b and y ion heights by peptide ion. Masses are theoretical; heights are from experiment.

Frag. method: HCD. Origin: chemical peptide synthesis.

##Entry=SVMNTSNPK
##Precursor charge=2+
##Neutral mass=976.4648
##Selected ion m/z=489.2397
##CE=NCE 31
# mz	Relative	assignment
147.113	40	y1
187.108	442	b2
244.166	303	y2
318.148	11	b3
358.208	90	y3
396.189	48	y7++
445.241	140	y4
546.288	249	y5
660.331	515	y6
791.372	1000	y7
//

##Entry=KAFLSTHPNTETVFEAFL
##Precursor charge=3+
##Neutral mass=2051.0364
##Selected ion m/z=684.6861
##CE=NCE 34
# mz	Relative	assignment
132.102	355	y1
200.139	89	b2
279.170	1000	y2
347.208	43	b3
350.207	28	y3
460.292	73	b4
479.250	13	y4
498.767	44	b9++
547.324	21	b5
549.291	55	b10++
613.812	302	b11++
648.372	42	b6
664.336	886	b12++
713.870	914	b13++
785.430	247	b7
787.404	520	b14++
851.925	342	b15++
853.425	30	y15++
887.444	136	b16++
996.526	20	b9
1097.574	16	b10
1226.616	34	b11
1327.664	29	b12
1426.733	17	b13
//

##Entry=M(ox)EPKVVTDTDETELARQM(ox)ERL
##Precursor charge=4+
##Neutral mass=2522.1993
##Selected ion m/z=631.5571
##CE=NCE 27
# mz	Relative	assignment
132.102	114	y1
277.085	92	b2
350.689	21	b6++
458.726	42	b8++
460.243	74	y7++
502.233	16	b4
509.250	40	b9++
516.785	104	y8++
566.763	60	b10++
581.306	150	y9++
601.301	74	b5
611.296	152	b16+++
631.830	1000	y10++
696.351	262	y11++
700.370	73	b6
717.363	18	y18+++
749.714	137	y19+++
753.865	280	y12++
804.388	194	y13++
861.902	120	y14++
912.426	99	y15++
916.441	49	b16++
916.444	49	b8
961.960	36	y16++
1011.494	34	y17++
//

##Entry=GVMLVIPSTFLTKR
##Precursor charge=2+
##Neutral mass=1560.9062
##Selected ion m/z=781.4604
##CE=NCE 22
# mz	Relative	assignment
175.119	28	y1
288.138	141	b3
401.222	225	b4
475.277	26	y8++
500.290	496	b5
531.819	60	y9++
581.353	51	y10++
613.374	368	b6
637.895	108	y11++
703.415	131	y12++
765.462	44	y6
949.547	1000	y8
1062.631	373	y9
1161.699	157	y10
1274.783	24	y11
1387.802	16	b13
1405.824	15	y12
//

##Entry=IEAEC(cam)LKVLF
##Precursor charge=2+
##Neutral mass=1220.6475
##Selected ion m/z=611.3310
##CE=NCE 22
# mz	Relative	assignment
166.086	646	y1
243.134	905	b2
279.170	497	y2
314.171	194	b3
378.239	62	y3
390.228	16	y6++
422.715	48	b7++
443.214	138	b4
454.749	8	y7++
472.250	439	b8++
490.268	137	y8++
506.334	148	y4
528.792	549	b9++
554.789	65	y9++
603.244	99	b5
619.418	107	y5
716.328	186	b6
779.448	253	y6
844.423	167	b7
908.491	185	y7
943.492	1000	b8
979.528	930	y8
1056.576	622	b9
1108.571	148	y9
//

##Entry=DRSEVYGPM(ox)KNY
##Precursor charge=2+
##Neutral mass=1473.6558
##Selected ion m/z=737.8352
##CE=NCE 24
# mz	Relative	assignment
182.081	22	y1
272.135	48	b2
296.124	187	y2
359.167	15	b3
404.185	31	b7++
424.219	234	y3
452.712	53	b8++
488.210	157	b4
526.229	34	b9++
571.254	22	y4
587.278	423	b5
590.277	181	b10++
647.298	1000	b11++
668.307	112	y5
680.322	472	y11++
725.329	289	y6
750.342	691	b6
807.363	417	b7
888.392	142	y7
904.416	41	b8
987.460	128	y8
1051.451	345	b9
1179.546	133	b10
1203.535	24	y10
//

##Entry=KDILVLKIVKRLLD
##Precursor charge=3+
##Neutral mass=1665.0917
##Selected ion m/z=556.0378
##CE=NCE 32
# mz	Relative	assignment
134.045	78	y1
244.129	83	b2
357.213	52	b3
428.784	177	y7++
470.297	88	b4
492.832	111	y8++
516.314	78	y4
549.374	112	y9++
569.366	104	b5
598.908	149	y10++
644.409	157	y5
655.450	273	y11++
682.450	142	b6
711.992	316	y12++
743.477	358	y6
769.506	1000	y13++
810.545	72	b7
856.561	265	y7
984.656	148	y8
//

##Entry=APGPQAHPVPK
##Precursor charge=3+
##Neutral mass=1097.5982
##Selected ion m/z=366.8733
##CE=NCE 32
# mz	Relative	assignment
147.113	154	y1
169.097	73	b2
220.647	96	y4++
226.119	76	b3
244.166	1000	y2
289.176	6	y5++
324.695	5	y6++
343.234	25	y3
388.724	4	y7++
437.251	81	y8++
440.287	159	y4
451.230	122	b5
465.761	130	y9++
514.288	14	y10++
577.346	34	y5
648.383	70	y6
776.441	57	y7
873.494	8	y8
930.516	12	y9
//

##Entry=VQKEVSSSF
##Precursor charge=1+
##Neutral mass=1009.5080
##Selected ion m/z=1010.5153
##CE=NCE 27
# mz	Relative	assignment
228.134	432	b2
356.229	170	b3
485.272	848	b4
584.340	1000	b5
671.372	422	b6
758.404	251	b7
783.388	889	y7
845.436	472	b8
//

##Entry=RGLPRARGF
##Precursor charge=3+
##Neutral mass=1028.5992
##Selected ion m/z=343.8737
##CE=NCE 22
# mz	Relative	assignment
166.086	212	y1
214.130	263	b2
223.108	149	y2
290.688	326	b5++
327.214	1000	b3
352.204	88	y6++
379.209	72	y3
437.256	822	y8++
450.246	605	y4
//

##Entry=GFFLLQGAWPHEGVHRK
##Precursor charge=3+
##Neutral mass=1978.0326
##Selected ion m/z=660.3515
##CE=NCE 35
# mz	Relative	assignment
147.113	712	y1
205.097	542	b2
270.174	70	y4++
303.214	126	y2
352.166	931	b3
363.206	84	y6++
431.736	376	y7++
440.273	190	y3
465.250	200	b4
480.262	853	y8++
573.302	306	y9++
596.363	427	y5
637.331	486	y11++
692.346	188	b12++
701.360	236	y12++
725.405	339	y6
757.902	297	y13++
814.444	164	y14++
862.464	183	y7
959.517	1000	y8
961.513	154	y16++
1145.596	204	y9
1273.655	150	y11
//

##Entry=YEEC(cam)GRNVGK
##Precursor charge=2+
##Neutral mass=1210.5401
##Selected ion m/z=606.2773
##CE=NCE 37
# mz	Relative	assignment
147.113	208	y1
204.134	408	y2
293.113	547	b2
303.203	56	y3
395.703	95	y7++
417.246	40	y4
422.156	76	b3
455.180	35	b7++
460.224	161	y8++
524.746	181	y9++
573.347	31	y5
630.368	328	y6
790.399	615	y7
795.309	76	b6
909.352	227	b7
919.441	1000	y8
1008.420	69	b8
1048.484	402	y9
1065.442	116	b9
//

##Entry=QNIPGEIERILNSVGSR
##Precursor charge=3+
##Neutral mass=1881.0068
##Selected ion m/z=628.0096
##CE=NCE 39
# mz	Relative	assignment
175.119	213	y1
243.109	156	b2
319.172	24	y3
356.193	33	b3
418.241	15	y4
501.296	50	y9++
505.273	35	y5
565.817	19	y10++
619.316	43	y6
622.359	130	y11++
686.881	46	y12++
715.392	256	y13++
732.400	47	y7
763.918	1000	y14++
820.460	106	y15++
845.484	42	y8
877.481	45	y16++
//

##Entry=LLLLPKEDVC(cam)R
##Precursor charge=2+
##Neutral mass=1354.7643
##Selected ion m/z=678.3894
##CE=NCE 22
# mz	Relative	assignment
175.119	29	y1
227.175	213	b2
340.259	595	b3
434.218	111	y3
452.221	183	y7++
453.344	167	b4
508.763	198	y8++
549.245	11	y4
565.305	278	y9++
621.847	72	y10++
806.383	15	y6
903.435	1000	y7
922.561	80	b8
1016.519	98	y8
1129.603	65	y9
//